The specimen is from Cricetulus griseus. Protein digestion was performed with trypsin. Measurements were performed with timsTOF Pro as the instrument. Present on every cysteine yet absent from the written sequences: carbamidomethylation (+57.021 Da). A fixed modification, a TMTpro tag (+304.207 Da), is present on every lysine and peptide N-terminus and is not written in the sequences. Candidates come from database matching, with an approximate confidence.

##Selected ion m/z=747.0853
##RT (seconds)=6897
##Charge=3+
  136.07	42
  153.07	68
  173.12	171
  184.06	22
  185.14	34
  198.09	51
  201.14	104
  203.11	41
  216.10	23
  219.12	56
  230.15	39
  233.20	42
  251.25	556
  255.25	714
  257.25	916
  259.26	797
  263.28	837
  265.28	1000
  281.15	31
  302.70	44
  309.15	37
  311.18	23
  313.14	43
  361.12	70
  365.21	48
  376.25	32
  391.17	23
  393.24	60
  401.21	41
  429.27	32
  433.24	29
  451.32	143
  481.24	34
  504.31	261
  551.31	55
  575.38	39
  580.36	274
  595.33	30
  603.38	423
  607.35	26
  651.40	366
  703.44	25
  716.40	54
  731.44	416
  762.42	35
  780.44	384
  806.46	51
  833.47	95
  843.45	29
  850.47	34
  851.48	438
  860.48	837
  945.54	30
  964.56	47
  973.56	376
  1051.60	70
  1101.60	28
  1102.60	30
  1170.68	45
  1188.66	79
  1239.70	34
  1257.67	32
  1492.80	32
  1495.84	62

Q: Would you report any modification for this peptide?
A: Nope.

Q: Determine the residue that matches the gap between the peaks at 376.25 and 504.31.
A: gap=128.06; residue=glutamine (Q); residue mass=128.06

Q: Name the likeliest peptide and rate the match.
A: AQVQELQSSLAEAEK
Confidence in the match: 99%
Alternative assignments: n/a

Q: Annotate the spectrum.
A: {"451.32": "y1", "580.36": "y2", "651.40": "y3", "780.44": "y4", "851.48": "y5", "964.56": "y6", "1051.60": "y7", "376.25": "b1", "504.31": "b2", "603.38": "b3", "731.44": "b4", "860.48": "b5", "973.56": "b6", "1188.66": "b8", "833.47": "y5-H2O", "843.45": "b5-NH3", "1257.67": "b9-H2O", "575.38": "a3", "703.44": "a4", "216.10": "internal QS"}

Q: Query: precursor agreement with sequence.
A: The calculated m/z equals 747.0857; accordingly, the error equals -0.5 ppm.